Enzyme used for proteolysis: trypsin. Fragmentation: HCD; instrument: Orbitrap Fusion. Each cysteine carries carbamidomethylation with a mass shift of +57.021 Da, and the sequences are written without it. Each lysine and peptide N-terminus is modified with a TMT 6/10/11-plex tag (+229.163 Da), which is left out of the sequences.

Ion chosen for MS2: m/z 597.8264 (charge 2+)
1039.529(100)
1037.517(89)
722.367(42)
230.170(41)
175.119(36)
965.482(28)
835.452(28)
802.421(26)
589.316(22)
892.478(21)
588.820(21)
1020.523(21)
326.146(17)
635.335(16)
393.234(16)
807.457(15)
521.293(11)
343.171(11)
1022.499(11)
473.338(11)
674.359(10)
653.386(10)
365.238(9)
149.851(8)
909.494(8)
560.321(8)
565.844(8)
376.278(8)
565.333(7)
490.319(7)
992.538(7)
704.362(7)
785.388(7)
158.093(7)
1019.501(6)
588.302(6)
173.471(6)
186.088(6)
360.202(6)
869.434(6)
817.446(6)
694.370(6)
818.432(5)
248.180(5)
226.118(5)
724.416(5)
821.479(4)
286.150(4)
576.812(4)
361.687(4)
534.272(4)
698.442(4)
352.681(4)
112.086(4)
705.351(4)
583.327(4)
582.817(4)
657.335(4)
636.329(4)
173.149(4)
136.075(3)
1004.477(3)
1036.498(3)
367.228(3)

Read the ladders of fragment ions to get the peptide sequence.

Neutral precursor mass: 1193.638 Da, from m/z 597.8264 at charge 2+.

In the y series, reading runs from the C-terminus and begins at water plus a proton (19.018):
y1 175.119: +156.101 = R
y3 360.202: +185.083 = a gap that may be A + N, or G + Q (this step gives no order)
y5 560.321: +200.119 = a gap that may be L/I + S, or T + V (this step gives no order)
y6 674.359: +114.038 = N
y7 802.421: +128.062 = Q
What is left from the last y ion to MH+: 392.22 = Y with the terminal +229.16

Reading from the N-terminal end, the b series starts at a proton (1.007):
b1 393.234: +392.227 = Y with the terminal +229.16
b2 521.293: +128.059 = Q
b3 635.335: +114.042 = N
b4 722.367: +87.032 = S
b5 835.452: +113.085 = L/I
b6 892.478: +57.026 = G
b7 1020.523: +128.045 = Q
Subtract the last b ion from the whole peptide (MH+, less water): 156.11 = R

The matched sequence, YQNSIGQR, has a theoretical mass of 1193.636 Da. Note that the steps do not separate L from I.

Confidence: 0.99
What each peak is:
175.119,y1
360.202,y3
560.321,y5
674.359,y6
802.421,y7
393.234,b1
521.293,b2
635.335,b3
722.367,b4
835.452,b5
892.478,b6
1020.523,b7
158.093,y1-NH3
286.150,y2-NH3
343.171,y3-NH3
657.335,y6-NH3
785.388,y7-NH3
704.362,b4-H2O
705.351,b4-NH3
817.446,b5-H2O
818.432,b5-NH3
365.238,a1
694.370,a4
807.457,a5
992.538,a7
588.820,prec-H2O++
589.316,prec-NH3++
186.088,internal GQ
112.086,imm. R-NH3
136.075,imm. Y
230.170,tag ion